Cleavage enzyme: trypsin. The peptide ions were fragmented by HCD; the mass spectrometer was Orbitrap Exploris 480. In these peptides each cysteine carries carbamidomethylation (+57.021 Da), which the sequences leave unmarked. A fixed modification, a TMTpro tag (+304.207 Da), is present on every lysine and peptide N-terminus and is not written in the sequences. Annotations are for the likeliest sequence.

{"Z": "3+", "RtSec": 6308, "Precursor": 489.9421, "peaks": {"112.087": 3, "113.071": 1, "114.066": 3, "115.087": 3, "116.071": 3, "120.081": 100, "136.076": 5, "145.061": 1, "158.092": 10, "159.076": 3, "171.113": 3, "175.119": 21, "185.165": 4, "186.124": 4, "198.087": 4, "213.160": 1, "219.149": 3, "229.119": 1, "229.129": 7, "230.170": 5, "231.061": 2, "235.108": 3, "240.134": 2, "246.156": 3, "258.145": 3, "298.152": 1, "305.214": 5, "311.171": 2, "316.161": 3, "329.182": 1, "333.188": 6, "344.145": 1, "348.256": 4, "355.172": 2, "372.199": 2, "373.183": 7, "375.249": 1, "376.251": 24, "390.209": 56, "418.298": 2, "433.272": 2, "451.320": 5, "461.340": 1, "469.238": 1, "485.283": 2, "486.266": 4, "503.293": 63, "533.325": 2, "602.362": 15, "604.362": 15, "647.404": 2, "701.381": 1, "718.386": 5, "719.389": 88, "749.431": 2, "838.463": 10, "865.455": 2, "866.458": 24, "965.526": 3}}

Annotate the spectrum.
175.119 is y(1), 246.156 is y(2), 333.188 is y(3), 390.209 is y(4), 503.293 is y(5), 602.362 is y(6), 749.431 is y(7), 376.251 is b(1), 604.362 is b(3), 719.389 is b(4), 866.458 is b(5), 965.526 is b(6), 158.092 is y(1)-NH3, 229.129 is y(2)-NH3, 316.161 is y(3)-NH3, 372.199 is y(4)-H2O, 373.183 is y(4)-NH3, 485.283 is y(5)-H2O, 486.266 is y(5)-NH3, 701.381 is b(4)-H2O, 348.256 is a(1), 461.340 is a(2), 838.463 is a(5), 145.061 is int. GS, 159.076 is int. SA, 171.113 is int. LG, 185.165 is int. VL-CO, 213.160 is int. VL, 229.119 is int. LD, 231.061 is int. DD, 240.134 is int. LGS-H2O, 258.145 is int. LGS, 329.182 is int. LGSA, 344.145 is int. LDD, 112.087 is immonium R-NH3, 120.081 is immonium F, 305.214 is cleaved tag

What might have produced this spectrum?
ALDDFVLGSAR (0.99)

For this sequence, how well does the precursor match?
Using the theoretical m/z of 489.9424, one obtains an error of -0.6 ppm.

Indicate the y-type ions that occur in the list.
y1, y2, y3, y4, y5, y6 and y7.

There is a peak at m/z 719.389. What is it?
mz=719.389; ion=b(4); description=the first 4 residues (ALDD), charge 1+